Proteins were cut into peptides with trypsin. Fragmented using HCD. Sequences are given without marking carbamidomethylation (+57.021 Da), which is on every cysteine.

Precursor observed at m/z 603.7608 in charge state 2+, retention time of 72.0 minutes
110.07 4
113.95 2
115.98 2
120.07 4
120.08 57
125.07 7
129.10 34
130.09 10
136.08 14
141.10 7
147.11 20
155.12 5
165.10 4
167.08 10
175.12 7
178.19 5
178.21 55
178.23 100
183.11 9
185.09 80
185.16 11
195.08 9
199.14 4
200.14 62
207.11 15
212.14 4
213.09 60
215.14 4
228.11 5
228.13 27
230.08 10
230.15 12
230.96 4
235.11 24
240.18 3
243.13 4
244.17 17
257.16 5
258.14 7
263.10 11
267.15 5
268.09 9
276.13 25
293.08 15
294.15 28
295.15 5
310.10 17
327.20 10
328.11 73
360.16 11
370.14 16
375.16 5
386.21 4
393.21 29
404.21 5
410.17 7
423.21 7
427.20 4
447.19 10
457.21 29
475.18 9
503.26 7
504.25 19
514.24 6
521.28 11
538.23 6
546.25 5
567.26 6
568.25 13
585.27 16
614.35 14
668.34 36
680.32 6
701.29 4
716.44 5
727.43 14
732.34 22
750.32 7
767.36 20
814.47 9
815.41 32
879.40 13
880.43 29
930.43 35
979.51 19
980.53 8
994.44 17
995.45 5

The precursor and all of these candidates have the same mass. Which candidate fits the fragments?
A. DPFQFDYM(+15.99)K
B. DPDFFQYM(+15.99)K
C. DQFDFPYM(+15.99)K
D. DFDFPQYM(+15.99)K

B.

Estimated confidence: confident
Peak annotations: y(1) +K = 147.11 | y(2) +M(+15.99) = 294.15 | y(3) +Y = 457.21 | y(4) +Q = 585.27 | y(5) +F = 732.34 | y(6) +F = 879.40 | y(7) +D = 994.44 | y(8)++ +P = 546.25 | b(2) +DP = 213.09 | b(3) +D = 328.11 | b(4) +F = 475.18 | y(1)-H2O = 129.10 | y(1)-NH3 = 130.09 | y(2)-CH4SO = 230.15 | y(3)-CH4SO = 393.21 | y(4)-CH4SO = 521.28 | y(4)-H2O = 567.26 | y(4)-NH3 = 568.25 | y(5)-CH4SO = 668.34 | y(6)-CH4SO = 815.41 | y(7)-CH4SO = 930.43 | b(2)-H2O = 195.08 | b(3)-H2O = 310.10 | a(2) = 185.09 | a(4) = 447.19 | int PDF = 360.16 | int DFF = 410.17 | int FFQ = 423.21 | int DFFQ = 538.23 | F immonium = 120.08 | Y immonium = 136.08